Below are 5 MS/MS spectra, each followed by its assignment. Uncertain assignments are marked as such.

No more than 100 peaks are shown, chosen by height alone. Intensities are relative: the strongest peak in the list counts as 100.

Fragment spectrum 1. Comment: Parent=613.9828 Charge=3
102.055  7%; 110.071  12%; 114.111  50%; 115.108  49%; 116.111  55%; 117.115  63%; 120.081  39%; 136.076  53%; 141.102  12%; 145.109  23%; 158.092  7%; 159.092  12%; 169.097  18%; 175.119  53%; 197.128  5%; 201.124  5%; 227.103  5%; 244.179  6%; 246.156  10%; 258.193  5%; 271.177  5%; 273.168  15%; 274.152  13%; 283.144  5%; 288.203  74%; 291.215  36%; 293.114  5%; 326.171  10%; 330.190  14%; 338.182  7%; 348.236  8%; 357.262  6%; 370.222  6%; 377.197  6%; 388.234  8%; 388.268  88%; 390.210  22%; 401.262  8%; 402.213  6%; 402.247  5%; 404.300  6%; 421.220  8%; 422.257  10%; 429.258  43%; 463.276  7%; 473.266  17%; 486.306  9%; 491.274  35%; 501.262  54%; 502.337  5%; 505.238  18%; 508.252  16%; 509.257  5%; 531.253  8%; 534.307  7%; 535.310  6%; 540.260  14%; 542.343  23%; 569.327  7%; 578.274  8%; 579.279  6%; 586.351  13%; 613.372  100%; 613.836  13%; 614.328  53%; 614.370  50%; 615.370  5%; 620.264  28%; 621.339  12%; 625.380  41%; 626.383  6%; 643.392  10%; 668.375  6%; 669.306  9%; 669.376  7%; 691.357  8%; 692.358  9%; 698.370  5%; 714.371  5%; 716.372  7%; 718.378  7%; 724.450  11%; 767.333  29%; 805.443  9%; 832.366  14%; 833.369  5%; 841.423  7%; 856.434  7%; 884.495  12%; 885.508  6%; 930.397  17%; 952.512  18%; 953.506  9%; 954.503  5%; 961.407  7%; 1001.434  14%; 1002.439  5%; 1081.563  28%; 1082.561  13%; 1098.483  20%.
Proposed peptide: [iTRAQ4plex]-NAVITVPAYFN[Deamidated]DSQR, almost certain
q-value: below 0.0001
Matched peaks:
* 175.119 = y1+
* 390.210 = y3+
* 505.238 = y4+
* 620.264 = y5+
* 767.333 = y6+
* 930.397 = y7+
* 1001.434 = y8+
* 1098.483 = y9+
* 330.190 = b2+
* 429.258 = b3+
* 542.343 = b4+
* 643.392 = b5+
* 158.092 = y1-NH3+
* 625.380 = b5-H2O+
* 724.450 = b6-H2O+
* 401.262 = a3+
* 120.081 = immonium F
* 136.076 = immonium Y
* 145.109 = tag ion
* 114.111 = reporter ion
* 115.108 = reporter ion
* 116.111 = reporter ion
* 117.115 = reporter ion
* 626.383 = b5-H2O+ M+1
* 1002.439 = y8+ M+1

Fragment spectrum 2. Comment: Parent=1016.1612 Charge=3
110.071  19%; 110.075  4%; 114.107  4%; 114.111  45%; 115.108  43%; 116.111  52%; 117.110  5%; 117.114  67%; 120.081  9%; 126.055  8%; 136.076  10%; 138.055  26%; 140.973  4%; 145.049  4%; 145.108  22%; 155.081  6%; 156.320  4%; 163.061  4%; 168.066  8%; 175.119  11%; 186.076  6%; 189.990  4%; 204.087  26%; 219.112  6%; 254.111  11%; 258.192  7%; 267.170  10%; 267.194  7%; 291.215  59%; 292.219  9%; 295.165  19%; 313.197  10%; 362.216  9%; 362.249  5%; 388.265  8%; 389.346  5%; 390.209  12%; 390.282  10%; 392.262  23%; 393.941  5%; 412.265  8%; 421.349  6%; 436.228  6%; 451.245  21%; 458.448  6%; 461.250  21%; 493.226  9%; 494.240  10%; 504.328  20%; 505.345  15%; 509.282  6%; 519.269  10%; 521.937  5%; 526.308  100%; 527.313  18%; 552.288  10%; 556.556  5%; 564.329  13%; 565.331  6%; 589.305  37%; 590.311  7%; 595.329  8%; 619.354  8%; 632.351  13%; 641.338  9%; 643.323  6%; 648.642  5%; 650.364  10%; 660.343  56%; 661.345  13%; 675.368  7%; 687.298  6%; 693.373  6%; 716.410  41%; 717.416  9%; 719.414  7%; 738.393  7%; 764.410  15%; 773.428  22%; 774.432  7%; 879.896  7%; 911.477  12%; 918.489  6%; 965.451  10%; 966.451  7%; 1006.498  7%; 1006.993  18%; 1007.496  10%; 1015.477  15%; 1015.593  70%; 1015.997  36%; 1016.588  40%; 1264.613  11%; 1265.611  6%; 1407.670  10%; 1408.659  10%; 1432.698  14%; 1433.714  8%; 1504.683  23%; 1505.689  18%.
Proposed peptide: [iTRAQ4plex]-SSAAQAIHPGYGFLSENMEFAELC[Carbamidomethyl]K[iTRAQ4plex] via the M+1 peak, almost certain
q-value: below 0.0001
Matched peaks:
* 291.215 = y1+
* 451.245 = y2+
* 564.329 = y3+
* 693.373 = y4+
* 764.410 = y5+
* 911.477 = y6+
* 1407.670 = y24++
* 390.209 = b3+
* 461.250 = b4+
* 589.305 = b5+
* 660.343 = b6+
* 773.428 = b7+
* 675.368 = y4-H2O+
* 643.323 = b6-NH3+
* 362.216 = a3+
* 632.351 = a6+
* 110.071 = immonium H
* 120.081 = immonium F
* 136.076 = immonium Y
* 145.108 = tag ion
* 114.107 = reporter ion
* 114.111 = reporter ion
* 115.108 = reporter ion
* 116.111 = reporter ion
* 117.110 = reporter ion
* 117.114 = reporter ion
* 292.219 = y1+ M+1
* 565.331 = y3+ M+1
* 590.311 = b5+ M+1
* 661.345 = b6+ M+1
* 774.432 = b7+ M+1

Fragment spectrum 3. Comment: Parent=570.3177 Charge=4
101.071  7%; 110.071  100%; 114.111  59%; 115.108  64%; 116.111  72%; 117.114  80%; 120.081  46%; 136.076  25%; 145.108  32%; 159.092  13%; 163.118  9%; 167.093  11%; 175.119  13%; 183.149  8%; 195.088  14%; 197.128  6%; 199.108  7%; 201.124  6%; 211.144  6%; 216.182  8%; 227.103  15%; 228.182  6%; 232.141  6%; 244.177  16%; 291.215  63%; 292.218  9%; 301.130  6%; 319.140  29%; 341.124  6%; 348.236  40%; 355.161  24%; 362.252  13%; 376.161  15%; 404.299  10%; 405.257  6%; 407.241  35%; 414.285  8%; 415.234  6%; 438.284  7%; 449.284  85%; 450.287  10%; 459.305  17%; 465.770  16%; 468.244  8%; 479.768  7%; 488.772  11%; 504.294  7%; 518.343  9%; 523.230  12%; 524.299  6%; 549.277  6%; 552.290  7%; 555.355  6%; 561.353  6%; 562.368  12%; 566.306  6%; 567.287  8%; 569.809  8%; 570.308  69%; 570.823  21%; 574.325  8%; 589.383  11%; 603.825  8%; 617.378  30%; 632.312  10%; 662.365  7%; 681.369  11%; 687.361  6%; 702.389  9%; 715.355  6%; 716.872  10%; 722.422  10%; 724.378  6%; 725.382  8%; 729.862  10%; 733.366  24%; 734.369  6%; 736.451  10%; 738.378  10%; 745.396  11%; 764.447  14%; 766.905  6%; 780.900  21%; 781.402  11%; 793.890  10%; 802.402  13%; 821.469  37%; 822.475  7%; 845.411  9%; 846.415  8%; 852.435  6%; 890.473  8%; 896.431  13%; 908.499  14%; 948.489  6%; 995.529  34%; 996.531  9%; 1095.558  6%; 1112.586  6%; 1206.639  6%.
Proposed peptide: [iTRAQ4plex]-TGTYR[Deamidated]QLFHPEQLITGK[iTRAQ4plex], more likely than not or [iTRAQ4plex]-TGTYRQ[Deamidated]LFHPEQLITGK[iTRAQ4plex], less likely
Matched peaks (best match):
* 291.215 = y1+
* 348.236 = y2+
* 449.284 = y3+
* 562.368 = y4+
* 567.287 = b4+
* 724.378 = b5+
* 852.435 = b6+
* 1112.586 = b8+
* 738.378 = b11++
* 802.402 = b12++
* 549.277 = b4-H2O+
* 948.489 = b7-NH3+
* 1095.558 = b8-NH3+
* 729.862 = b11-NH3++
* 793.890 = b12-NH3++
* 355.161 = internal PEQ
* 468.244 = internal PEQL
* 101.071 = immonium Q
* 110.071 = immonium H
* 120.081 = immonium F
* 136.076 = immonium Y
* 145.108 = tag ion
* 114.111 = reporter ion
* 115.108 = reporter ion
* 116.111 = reporter ion
* 117.114 = reporter ion
* 292.218 = y1+ M+1
* 450.287 = y3+ M+1

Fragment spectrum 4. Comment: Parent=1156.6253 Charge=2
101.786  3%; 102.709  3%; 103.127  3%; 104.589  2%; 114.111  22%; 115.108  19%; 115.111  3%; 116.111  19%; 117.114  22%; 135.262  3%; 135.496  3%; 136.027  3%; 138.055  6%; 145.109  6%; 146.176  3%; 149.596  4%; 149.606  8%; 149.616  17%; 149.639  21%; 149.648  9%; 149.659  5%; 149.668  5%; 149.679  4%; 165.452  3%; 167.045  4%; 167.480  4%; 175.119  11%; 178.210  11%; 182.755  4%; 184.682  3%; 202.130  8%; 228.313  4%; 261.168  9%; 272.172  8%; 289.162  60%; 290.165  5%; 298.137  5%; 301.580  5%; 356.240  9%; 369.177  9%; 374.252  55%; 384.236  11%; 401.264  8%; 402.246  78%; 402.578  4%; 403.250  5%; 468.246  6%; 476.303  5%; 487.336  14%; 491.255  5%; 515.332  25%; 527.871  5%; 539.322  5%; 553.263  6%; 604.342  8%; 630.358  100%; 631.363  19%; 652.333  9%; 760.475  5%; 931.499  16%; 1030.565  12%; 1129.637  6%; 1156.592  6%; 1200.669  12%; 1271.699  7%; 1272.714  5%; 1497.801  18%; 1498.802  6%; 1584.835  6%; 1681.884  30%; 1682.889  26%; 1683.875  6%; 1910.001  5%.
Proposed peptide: [iTRAQ4plex]-GSILDPSPEAAVVGGNVLTSQR via the M+1 peak, almost certain
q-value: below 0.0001
Matched peaks:
* 175.119 = y1+
* 491.255 = y4+
* 604.342 = y5+
* 931.499 = y9+
* 1030.565 = y10+
* 1129.637 = y11+
* 1200.669 = y12+
* 1271.699 = y13+
* 1497.801 = y15+
* 1584.835 = y16+
* 1681.884 = y17+
* 1910.001 = y19+
* 202.130 = b1+
* 289.162 = b2+
* 402.246 = b3+
* 515.332 = b4+
* 630.358 = b5+
* 384.236 = b3-H2O+
* 261.168 = a2+
* 374.252 = a3+
* 487.336 = a4+
* 298.137 = internal PEA
* 369.177 = internal PEAA
* 468.246 = internal PEAAV
* 553.263 = internal PSPEAA
* 145.109 = tag ion
* 114.111 = reporter ion
* 115.108 = reporter ion
* 115.111 = reporter ion
* 116.111 = reporter ion
* 117.114 = reporter ion
* 290.165 = b2+ M+1
* 403.250 = b3+ M+1
* 631.363 = b5+ M+1
* 1498.802 = y15+ M+1
* 1682.889 = y17+ M+1

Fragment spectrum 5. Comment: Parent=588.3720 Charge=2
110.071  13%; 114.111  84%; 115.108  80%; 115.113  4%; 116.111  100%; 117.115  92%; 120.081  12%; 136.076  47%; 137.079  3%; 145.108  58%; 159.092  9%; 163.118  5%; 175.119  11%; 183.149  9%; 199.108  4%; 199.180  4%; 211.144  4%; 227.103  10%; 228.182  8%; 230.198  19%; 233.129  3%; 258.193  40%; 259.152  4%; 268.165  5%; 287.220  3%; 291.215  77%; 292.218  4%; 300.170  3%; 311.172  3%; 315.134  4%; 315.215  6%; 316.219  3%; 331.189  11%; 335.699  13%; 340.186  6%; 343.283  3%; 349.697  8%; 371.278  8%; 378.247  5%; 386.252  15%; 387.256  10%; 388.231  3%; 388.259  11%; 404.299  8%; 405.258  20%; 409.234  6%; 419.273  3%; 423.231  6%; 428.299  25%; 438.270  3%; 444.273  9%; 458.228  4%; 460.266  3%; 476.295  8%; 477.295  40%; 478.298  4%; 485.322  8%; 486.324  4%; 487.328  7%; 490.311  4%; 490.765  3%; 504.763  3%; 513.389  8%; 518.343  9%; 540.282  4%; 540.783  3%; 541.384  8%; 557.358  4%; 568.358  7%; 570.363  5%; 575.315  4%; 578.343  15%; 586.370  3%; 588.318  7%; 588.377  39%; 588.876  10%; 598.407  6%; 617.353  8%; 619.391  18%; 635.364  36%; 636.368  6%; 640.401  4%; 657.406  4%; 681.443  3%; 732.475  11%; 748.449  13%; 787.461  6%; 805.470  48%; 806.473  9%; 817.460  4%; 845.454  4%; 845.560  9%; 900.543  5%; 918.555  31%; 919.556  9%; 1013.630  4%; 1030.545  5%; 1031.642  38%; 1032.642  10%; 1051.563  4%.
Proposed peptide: [iTRAQ4plex]-LIGLGTWK[iTRAQ4plex], almost certain
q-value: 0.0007
Matched peaks:
* 291.215 = y1+
* 477.295 = y2+
* 578.343 = y3+
* 635.364 = y4+
* 748.449 = y5+
* 805.470 = y6+
* 918.555 = y7+
* 258.193 = b1+
* 371.278 = b2+
* 428.299 = b3+
* 541.384 = b4+
* 598.407 = b5+
* 460.266 = y2-NH3+
* 617.353 = y4-H2O+
* 787.461 = y6-H2O+
* 900.543 = y7-H2O+
* 681.443 = b6-H2O+
* 230.198 = a1+
* 343.283 = a2+
* 513.389 = a4+
* 588.377 = prec++
* 159.092 = immonium W
* 145.108 = tag ion
* 114.111 = reporter ion
* 115.108 = reporter ion
* 115.113 = reporter ion
* 116.111 = reporter ion
* 117.115 = reporter ion
* 292.218 = y1+ M+1
* 478.298 = y2+ M+1
* 588.876 = prec++ M+1
* 636.368 = y4+ M+1
* 806.473 = y6+ M+1
* 919.556 = y7+ M+1

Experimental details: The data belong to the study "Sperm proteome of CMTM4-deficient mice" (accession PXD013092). Biological source: Mus musculus. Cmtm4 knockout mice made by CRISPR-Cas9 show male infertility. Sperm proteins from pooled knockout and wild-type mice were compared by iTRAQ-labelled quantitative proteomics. The sample: material: sperm; itraq mix: Cmtm4 knockout and wild type. The peptides come from proteins digested with trypsin. Note that the instrument was Q Exactive.